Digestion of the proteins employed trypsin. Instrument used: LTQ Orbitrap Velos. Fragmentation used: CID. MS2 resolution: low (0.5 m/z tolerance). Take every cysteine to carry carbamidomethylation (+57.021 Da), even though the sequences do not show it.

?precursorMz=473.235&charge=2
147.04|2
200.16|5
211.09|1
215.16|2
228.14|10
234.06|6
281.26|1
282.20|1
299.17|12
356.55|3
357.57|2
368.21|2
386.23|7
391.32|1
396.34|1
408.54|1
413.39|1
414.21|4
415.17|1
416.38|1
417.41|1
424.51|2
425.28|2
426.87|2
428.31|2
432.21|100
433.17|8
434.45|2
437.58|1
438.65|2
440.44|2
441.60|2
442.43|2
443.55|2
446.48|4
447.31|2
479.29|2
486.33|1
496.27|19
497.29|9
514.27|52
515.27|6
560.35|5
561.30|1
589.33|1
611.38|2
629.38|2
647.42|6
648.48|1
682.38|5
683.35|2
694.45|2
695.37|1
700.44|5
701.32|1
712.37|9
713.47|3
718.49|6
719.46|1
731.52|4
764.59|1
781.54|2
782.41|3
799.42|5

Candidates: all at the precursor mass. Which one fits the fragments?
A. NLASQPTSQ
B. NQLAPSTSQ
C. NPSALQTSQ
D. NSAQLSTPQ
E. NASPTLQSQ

Answer: A, NLASQPTSQ. Count the b and y ions that match: 13 for A, 7 for B, 7 for C, 4 for D and 4 for E.

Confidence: high, 99%
Fragment assignments:
- 234.06: y2
- 432.21: y4
- 560.35: y5
- 647.42: y6
- 718.49: y7
- 228.14: b2
- 299.17: b3
- 386.23: b4
- 514.27: b5
- 712.37: b7
- 799.42: b8
- 414.21: y4-H2O
- 629.38: y6-H2O
- 368.21: b4-H2O
- 496.27: b5-H2O
- 694.45: b7-H2O
- 782.41: b8-NH3
- 200.16: a2
- 433.17: y4 isotope
- 515.27: b5 isotope
- 561.30: y5 isotope
- 648.48: y6 isotope
- 713.47: b7 isotope
- 719.46: y7 isotope